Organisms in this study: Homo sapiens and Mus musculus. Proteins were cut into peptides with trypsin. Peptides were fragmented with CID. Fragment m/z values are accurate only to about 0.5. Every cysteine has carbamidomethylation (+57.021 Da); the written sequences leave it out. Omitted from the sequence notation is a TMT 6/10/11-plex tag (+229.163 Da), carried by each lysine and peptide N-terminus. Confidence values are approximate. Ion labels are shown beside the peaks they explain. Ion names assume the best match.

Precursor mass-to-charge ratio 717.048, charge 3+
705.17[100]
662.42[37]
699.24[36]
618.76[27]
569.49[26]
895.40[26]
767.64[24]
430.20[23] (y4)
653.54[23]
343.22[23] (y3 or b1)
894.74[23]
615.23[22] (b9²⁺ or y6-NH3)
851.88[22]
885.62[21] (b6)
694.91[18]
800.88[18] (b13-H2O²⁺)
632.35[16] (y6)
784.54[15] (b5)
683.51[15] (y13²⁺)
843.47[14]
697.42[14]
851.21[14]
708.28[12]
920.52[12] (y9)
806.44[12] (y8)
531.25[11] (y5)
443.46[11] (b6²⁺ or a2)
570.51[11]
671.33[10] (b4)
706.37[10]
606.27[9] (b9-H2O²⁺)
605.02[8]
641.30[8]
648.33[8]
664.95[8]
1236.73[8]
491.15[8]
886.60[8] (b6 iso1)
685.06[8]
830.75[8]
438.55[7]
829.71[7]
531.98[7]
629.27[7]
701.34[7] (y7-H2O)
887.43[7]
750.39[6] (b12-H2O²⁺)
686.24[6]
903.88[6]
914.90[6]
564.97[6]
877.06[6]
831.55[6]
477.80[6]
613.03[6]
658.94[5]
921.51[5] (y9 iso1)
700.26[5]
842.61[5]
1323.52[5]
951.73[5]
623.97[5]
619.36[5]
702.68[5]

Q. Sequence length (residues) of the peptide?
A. Residue count: 18.

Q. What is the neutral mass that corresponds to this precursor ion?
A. Evaluating 3 × (m/z − 1.00728) gives 2148.122 Da.

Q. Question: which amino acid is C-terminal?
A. R = arginine.

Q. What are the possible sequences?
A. LQSLLTSQENSSTTSPAR
P(correct): 99%

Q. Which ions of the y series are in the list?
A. y4, y5, y6, y8, y9 and y13.

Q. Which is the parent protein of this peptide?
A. Complement component receptor 1-like protein (Cr1l, Q64735, Mus musculus), residues 458 to 475.